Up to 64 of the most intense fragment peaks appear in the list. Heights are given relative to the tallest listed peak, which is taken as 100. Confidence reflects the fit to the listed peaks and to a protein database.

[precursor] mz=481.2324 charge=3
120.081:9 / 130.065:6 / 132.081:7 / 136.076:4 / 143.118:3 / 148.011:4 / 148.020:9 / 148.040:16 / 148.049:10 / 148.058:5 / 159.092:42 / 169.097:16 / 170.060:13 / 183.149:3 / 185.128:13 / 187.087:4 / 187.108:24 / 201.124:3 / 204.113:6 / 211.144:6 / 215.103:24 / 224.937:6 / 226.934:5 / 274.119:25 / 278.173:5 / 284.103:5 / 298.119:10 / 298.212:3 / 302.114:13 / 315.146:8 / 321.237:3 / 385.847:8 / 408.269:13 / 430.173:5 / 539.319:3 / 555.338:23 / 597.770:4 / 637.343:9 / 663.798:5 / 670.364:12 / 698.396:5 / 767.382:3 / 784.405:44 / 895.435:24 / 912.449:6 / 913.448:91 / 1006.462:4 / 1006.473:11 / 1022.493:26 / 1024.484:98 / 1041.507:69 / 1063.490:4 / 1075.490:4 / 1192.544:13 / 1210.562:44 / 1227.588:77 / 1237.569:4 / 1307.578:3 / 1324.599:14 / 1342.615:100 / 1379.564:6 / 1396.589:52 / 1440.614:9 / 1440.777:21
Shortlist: {"VDWQENDFSK[+8.0142]R[+10.0083]": "high, 99%"}
Mods: a heavy SILAC label on K10 and a heavy SILAC label on R11; Elemental formula: C50[13C]12H90N12[15N]6O21; Intensity explained: 70%; Backbone bonds with an ion: 10 of 10; Source protein: Acetyl-CoA carboxylase 1 (ACACA, Q13085); Location: 267-277
Identified fragments: 120.081 -> Imm-F, 159.092 -> Imm-W, 185.128 -> y1, 187.108 -> a2, 215.103 -> b2, 274.119 -> internal DW-CO, 278.173 -> y4++, 302.114 -> internal DW, 315.146 -> internal WQ, 321.237 -> y2, 408.269 -> y3, 430.173 -> internal DWQ, 555.338 -> y4, 670.364 -> y5, 767.382 -> y6-NH3, 784.405 -> y6, 895.435 -> y7-H2O, 913.448 -> y7, 1024.484 -> y8-NH3, 1041.507 -> y8, 1210.562 -> y9-NH3, 1227.588 -> y9, 1324.599 -> y10-H2O, 1342.615 -> y10

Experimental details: The sample was sourced from Homo sapiens. Sample conditions: strain: Jurkat T cells with heavy-labelled Raji B cells; material: PD-1-OST affinity-purified complexes from cell lysate; extract: Strep-Tactin affinity purification. Proteins were digested with trypsin. What were the spectra measured on? Orbitrap Fusion Lumos. Processing: isotope clusters collapsed and converted to charge 1; other peaks left as measured.